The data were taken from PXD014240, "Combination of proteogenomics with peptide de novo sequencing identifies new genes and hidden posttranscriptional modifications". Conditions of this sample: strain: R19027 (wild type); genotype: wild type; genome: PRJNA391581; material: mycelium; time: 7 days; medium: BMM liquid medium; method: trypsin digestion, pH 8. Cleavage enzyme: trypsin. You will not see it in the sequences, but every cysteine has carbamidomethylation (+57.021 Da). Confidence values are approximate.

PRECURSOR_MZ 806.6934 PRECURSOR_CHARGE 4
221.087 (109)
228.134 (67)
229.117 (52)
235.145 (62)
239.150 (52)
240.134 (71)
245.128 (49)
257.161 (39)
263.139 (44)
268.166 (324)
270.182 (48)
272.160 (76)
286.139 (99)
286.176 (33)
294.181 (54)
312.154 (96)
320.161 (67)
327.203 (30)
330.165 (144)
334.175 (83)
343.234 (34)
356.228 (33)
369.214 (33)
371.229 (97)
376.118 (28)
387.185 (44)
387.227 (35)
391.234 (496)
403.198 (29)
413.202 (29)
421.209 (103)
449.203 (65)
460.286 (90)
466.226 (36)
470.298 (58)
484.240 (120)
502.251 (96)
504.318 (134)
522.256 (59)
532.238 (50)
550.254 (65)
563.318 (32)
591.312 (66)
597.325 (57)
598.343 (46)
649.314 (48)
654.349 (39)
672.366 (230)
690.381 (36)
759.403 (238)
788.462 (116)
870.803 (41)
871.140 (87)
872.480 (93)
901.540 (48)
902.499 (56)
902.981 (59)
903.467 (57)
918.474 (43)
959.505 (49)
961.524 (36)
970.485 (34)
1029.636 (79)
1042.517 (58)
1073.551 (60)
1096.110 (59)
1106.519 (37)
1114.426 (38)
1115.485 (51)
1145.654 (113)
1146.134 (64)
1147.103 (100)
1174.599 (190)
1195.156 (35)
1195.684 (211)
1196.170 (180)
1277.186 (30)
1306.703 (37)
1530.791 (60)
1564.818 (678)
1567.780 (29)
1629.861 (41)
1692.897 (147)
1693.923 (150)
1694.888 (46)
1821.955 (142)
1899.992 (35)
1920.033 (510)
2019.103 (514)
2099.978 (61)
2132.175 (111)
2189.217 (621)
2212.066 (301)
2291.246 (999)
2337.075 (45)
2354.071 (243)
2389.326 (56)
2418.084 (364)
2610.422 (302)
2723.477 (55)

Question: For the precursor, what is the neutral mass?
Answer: The calculation (m/z − 1.00728) × 4 returns 3222.744 Da.

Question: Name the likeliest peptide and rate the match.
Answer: ATITDLGYVTGLVVQKPYCDKLNGILPFK
Confidence: 99%
Alternative assignments: -

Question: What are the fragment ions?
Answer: 1564.818 y13 | 2189.217 y19 | 2019.103 y17 | 1920.033 b18 | 391.234 y3 | 268.166 b3-18 | 672.366 b7 | 1692.897 y14 | 330.165 ITD internal | 504.318 y4 | 484.240 b5-18 | 788.462 y7 | 1145.654 y20^2 | 2132.175 y18 | 421.209 GYVT internal | 286.139 DLG internal | 371.229 VTGL internal | 312.154 ITD-18 internal | 502.251 b5 | 334.175 LGY internal | 1029.636 y9 | 272.160 TGL internal | 320.161 GYV internal | 228.134 VQ internal | 449.203 DLGY internal | 235.145 YV-28 internal | 1530.791 b28-17^2 | 597.325 b6-18 | 2389.326 y21 | 294.181 y2 | 229.117 DL internal | 245.128 PF internal | 270.182 GLV internal | 901.540 y8 | 387.185 TDLG internal | 263.139 YV internal | 257.161 QK internal | 654.349 b7-18 | 387.227 b4 | 1195.156 y21^2 | 356.228 VQK internal | 369.214 b4-18 | 286.176 b3 | 327.203 VVQ internal

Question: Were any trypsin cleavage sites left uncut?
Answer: The sequence shows 1: after K21.